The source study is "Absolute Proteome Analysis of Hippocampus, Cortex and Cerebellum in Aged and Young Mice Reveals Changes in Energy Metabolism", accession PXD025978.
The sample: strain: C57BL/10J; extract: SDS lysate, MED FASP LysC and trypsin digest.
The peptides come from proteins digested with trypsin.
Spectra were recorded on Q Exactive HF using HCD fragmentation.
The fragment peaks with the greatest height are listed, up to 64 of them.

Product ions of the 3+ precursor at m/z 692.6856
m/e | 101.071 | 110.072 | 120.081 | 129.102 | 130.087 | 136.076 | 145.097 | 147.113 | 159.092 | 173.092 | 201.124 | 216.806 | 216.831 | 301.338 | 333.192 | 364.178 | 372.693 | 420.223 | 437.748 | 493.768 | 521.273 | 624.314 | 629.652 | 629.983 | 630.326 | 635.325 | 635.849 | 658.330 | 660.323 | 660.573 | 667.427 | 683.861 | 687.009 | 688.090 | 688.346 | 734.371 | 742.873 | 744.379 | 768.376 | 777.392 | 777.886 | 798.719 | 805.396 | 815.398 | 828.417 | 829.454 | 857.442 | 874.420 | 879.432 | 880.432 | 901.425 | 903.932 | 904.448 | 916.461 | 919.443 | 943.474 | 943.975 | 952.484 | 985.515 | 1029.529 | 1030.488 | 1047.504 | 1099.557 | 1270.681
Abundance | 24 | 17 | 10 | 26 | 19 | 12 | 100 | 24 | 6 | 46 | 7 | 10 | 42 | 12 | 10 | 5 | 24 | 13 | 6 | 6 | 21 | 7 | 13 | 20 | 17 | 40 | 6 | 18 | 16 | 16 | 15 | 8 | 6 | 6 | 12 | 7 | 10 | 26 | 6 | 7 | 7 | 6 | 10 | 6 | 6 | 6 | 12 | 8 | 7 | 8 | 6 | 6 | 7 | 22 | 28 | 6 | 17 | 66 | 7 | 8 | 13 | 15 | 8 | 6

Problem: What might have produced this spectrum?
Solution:
- TAPYRNVNIQNFHTSWK 99%

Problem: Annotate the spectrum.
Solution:
ion	m/z
Q immonium	101.071
H immonium	110.072
F immonium	120.081
y1-H2O	129.102
y1-NH3	130.087
Y immonium	136.076
a2	145.097
y1	147.113
W immonium	159.092
b2	173.092
y2	333.192
y3	420.223
y4	521.273
y15^3	635.325
y5	658.330
parent-NH3^3	687.009
y12^2	744.379
y6	805.396
y7-H2O	901.425
b8	916.461
y7	919.443
y15-H2O^2	943.474
y15-NH3^2	943.975
y15^2	952.484
y8-NH3	1030.488
y8	1047.504